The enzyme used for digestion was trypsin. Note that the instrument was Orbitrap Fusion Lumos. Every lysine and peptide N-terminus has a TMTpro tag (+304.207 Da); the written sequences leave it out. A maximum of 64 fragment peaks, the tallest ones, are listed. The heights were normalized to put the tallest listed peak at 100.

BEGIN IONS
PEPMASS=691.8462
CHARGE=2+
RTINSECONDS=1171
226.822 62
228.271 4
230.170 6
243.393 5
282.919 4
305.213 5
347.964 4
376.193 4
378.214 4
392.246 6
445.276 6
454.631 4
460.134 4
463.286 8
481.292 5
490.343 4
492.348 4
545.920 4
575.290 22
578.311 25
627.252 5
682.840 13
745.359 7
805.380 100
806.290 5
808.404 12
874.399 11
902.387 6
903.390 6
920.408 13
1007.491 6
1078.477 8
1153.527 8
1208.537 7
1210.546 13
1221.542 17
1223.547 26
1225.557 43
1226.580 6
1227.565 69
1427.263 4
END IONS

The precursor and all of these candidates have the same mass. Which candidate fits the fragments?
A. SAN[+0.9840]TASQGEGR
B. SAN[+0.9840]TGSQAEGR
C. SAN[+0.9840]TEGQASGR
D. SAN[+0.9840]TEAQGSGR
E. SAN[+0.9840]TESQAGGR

Option D: SAN[+0.9840]TEAQGSGR. Compare the matched b and y ions: 5 for A, 5 for B, 7 for C, 9 for D and 7 for E.

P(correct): 98%
Fragment annotation: {"y4": 376.193, "y6": 575.290, "y8": 805.380, "y9": 920.408, "b1": 392.246, "b2": 463.286, "b3": 578.311, "b5": 808.404, "b7": 1007.491, "b2-H2O": 445.276, "precursor-H2O²⁺": 682.840, "intact tag": 305.213}